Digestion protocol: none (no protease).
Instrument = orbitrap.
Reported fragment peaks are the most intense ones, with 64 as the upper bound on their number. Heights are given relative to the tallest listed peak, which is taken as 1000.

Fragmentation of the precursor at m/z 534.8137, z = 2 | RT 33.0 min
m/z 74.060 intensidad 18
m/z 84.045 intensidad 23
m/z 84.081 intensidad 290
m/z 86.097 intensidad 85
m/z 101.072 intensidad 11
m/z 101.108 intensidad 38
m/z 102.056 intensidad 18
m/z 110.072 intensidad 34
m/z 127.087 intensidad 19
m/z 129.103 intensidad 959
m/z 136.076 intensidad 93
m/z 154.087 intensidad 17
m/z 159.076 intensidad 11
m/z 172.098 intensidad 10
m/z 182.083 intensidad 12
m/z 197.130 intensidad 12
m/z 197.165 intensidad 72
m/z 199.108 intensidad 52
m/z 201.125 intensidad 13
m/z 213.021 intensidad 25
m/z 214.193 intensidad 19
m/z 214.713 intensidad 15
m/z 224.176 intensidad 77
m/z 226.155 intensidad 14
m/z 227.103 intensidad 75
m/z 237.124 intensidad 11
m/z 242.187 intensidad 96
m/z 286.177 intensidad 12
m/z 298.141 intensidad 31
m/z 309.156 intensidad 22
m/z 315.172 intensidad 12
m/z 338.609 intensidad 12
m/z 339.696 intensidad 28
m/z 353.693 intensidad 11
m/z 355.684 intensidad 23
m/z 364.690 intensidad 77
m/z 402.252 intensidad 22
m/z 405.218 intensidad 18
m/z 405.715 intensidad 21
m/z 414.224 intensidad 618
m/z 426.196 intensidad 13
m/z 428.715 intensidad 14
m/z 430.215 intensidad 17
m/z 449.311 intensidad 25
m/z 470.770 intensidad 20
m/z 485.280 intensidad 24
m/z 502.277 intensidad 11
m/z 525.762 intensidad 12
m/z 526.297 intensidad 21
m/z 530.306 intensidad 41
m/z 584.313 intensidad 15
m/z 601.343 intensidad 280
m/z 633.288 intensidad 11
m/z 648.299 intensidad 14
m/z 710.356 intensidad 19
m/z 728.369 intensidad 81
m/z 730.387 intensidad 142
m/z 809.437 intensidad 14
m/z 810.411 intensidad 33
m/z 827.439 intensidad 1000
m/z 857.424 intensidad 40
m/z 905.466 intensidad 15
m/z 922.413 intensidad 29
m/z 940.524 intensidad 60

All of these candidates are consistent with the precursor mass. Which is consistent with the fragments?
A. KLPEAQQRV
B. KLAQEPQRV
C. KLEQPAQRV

A.

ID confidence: 99%
Peak labels: 530.306 = y4, 601.343 = y5, 730.387 = y6, 827.439 = y7, 414.224 = y7++, 940.524 = y8, 470.770 = y8++, 242.187 = b2, 584.313 = y5-NH3, 809.437 = y7-H2O, 810.411 = y7-NH3, 405.218 = y7-H2O++, 224.176 = b2-H2O, 101.108 = a1, 214.193 = a2, 526.297 = precursor-NH3++, 199.108 = int. PE-CO, 227.103 = int. PE, 298.141 = int. PEA, 426.196 = int. PEAQ, 710.356 = int. PEAQQR, 84.045 = E-H2O immonium, 84.081 = K-NH3 immonium, 86.097 = L/I immonium, 101.072 = Q immonium, 102.056 = E immonium